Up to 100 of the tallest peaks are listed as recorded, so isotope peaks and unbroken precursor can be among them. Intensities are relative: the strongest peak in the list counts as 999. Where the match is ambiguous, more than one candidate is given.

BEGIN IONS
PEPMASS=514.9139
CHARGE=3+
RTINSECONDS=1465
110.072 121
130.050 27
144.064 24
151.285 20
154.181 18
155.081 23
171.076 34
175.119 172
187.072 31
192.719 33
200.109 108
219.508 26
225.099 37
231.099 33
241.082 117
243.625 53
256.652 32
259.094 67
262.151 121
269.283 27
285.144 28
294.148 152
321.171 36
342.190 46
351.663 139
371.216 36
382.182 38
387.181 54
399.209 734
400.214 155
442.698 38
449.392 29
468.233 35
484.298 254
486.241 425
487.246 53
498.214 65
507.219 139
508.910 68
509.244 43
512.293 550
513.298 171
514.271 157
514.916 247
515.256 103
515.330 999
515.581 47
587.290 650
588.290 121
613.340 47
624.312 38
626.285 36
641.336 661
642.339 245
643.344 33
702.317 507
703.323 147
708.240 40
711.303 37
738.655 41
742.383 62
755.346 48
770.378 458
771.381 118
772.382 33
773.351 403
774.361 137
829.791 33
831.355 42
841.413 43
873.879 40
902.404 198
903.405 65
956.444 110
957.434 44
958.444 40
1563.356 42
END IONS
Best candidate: RGQGLEEADTSHSR (99%)
PTMs: none
Precursor mass error: +1.1 ppm
Matched intensity: 81%
Taxon: Homo sapiens
Observed mass: 1541.720 Da
Fragment ions: 175.119 [y1] | 262.151 [y2] | 486.241 [y4] | 243.625 [y4 2+] | 587.290 [y5] | 294.148 [y5 2+] | 702.317 [y6] | 351.663 [y6 2+] | 773.351 [y7] | 387.181 [y7 2+] | 902.404 [y8] | 342.190 [b3] | 399.209 [b4] | 200.109 [b4 2+] | 512.293 [b5] | 256.652 [b5 2+] | 641.336 [b6] | 321.171 [b6 2+] | 770.378 [b7] | 841.413 [b8] | 956.444 [b9] | 468.233 [y4-H2O] | 285.144 [y5-H2O 2+] | 755.346 [y7-H2O] | 442.698 [y8-H2O 2+] | 507.219 [y9-H2O 2+] | 382.182 [b4-NH3] | 624.312 [b6-NH3] | 371.216 [a4] | 484.298 [a5] | 613.340 [a6] | 742.383 [a7] | 508.910 [prec-H2O 3+] | 514.916 [prec 3+] | 187.072 [internal-AD] | 225.099 [internal-SH] | 231.099 [internal-EE-CO] | 241.082 [internal-EE-H2O] | 259.094 [internal-EE] | 110.072 [imm H] | 400.214 [b4 iso1] | 487.246 [y4 iso1] | 509.244 [prec-H2O 3+ iso1] | 513.298 [b5 iso1] | 588.290 [y5 iso1] | 642.339 [b6 iso1] | 643.344 [b6 iso2] | 703.323 [y6 iso1] | 771.381 [b7 iso1] | 772.382 [b7 iso2] | 774.361 [y7 iso1] | 903.405 [y8 iso1]

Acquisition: The sample was prepared from Homo sapiens. Frag. method: HCD.